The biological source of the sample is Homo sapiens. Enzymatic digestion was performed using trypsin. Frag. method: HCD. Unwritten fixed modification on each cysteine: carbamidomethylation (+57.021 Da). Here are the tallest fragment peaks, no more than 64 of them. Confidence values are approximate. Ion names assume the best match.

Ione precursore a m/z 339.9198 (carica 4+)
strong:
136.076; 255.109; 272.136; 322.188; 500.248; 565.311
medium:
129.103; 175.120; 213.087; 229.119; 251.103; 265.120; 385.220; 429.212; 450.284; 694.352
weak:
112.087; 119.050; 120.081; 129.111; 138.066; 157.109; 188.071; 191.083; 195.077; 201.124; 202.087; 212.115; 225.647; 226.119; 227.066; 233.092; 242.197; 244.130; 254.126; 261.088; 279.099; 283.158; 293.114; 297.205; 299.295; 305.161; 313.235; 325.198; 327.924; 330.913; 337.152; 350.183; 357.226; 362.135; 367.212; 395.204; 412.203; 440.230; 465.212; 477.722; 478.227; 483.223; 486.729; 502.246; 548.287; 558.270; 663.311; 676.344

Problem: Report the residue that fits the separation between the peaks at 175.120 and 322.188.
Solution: A difference of 147.068 is observed; it matches phenylalanine (F), residue mass 147.068.

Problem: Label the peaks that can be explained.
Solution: 175.120: y1+, 322.188: y2+, 450.284: y3+, 225.647: y3++, 565.311: y4+, 283.158: y4++, 694.352: y5+, 429.212: y6++, 486.729: y7++, 272.136: b2+, 385.220: b3+, 500.248: b4+, 663.311: b5+, 157.109: y1-H2O+, 305.161: y2-NH3+, 548.287: y4-NH3+, 676.344: y5-H2O+, 477.722: y7-H2O++, 254.126: b2-H2O+, 255.109: b2-NH3+, 367.212: b3-H2O+, 483.223: b4-NH3+, 357.226: a3+, 201.124: int. LD-CO, 229.119: int. LD, 244.130: int. DK, 251.103: int. DY-CO, 265.120: int. YE-CO, 279.099: int. DY, 293.114: int. YE, 112.087: imm. R-NH3, 120.081: imm. F, 136.076: imm. Y, 478.227: y7-H2O++ isotope

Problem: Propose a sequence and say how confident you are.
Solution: DRLDYEDKFR
Certainty: confident

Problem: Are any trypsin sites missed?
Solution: The missed-cleavage count is 2, with no cut after R2 and K8.

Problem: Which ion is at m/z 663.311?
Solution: m/z 663.311 is b5+: the first 5 residues (DRLDY), charge 1+.